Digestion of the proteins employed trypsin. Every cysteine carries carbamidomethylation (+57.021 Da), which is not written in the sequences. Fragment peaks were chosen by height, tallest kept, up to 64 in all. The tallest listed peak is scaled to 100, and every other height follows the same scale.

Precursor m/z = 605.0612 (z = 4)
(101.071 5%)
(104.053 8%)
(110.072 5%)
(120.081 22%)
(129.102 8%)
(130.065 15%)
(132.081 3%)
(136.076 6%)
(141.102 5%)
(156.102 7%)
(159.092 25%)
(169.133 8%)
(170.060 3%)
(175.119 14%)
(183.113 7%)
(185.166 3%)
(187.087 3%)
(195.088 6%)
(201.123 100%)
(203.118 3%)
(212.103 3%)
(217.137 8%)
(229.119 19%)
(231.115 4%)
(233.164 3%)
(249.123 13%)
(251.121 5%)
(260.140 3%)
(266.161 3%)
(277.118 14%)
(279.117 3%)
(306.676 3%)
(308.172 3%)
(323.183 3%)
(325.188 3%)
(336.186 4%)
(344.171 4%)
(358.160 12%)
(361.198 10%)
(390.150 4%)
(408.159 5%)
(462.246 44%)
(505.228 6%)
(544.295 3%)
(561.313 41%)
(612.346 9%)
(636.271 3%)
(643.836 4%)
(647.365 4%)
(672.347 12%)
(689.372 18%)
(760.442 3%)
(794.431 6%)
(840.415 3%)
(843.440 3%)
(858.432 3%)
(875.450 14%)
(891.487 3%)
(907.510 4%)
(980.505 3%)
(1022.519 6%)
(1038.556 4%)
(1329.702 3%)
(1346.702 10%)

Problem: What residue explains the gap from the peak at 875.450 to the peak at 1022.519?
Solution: The residue mass of phenylalanine (F) is 147.068, which matches the gap of 147.069.

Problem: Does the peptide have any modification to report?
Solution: No, there is none to report.

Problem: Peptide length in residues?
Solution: 19 residues.

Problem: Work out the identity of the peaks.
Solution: 175.119 y1 +R; 361.198 y2 +W; 462.246 y3 +T; 561.313 y4 +V; 689.372 y5 +Q; 875.450 y6 +W; 1022.519 y7 +F; 1346.702 y10 +PNI; 891.487 y14++; 229.119 b2 +DI; 358.160 b3 +E; 505.228 b4 +F; 636.271 b5 +M; 344.171 y2-NH3; 672.347 y5-NH3; 336.186 y5-H2O++; 858.432 y6-NH3; 201.123 a2; 195.088 int GH; 212.103 int PN; 249.123 int EF-CO; 251.121 int FM-CO; 266.161 int HK; 277.118 int EF; 279.117 int FM; 308.172 int IGH; 323.183 int GHK; 325.188 int PNI; 390.150 int EFM-H2O; 408.159 int EFM; 101.071 immonium Q; 104.053 immonium M; 110.072 immonium H; 120.081 immonium F; 159.092 immonium W

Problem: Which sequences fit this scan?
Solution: DIEFMIGHKPNIFWQVTWR, confident, 99%

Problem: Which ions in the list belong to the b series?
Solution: b2, b3, b4 and b5.

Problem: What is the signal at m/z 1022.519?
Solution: The ion y7 accounts for m/z 1022.519: the last 7 residues (FWQVTWR), charge 1+.

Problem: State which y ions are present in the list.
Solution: y1, y2, y3, y4, y5, y6, y7, y10 and y14.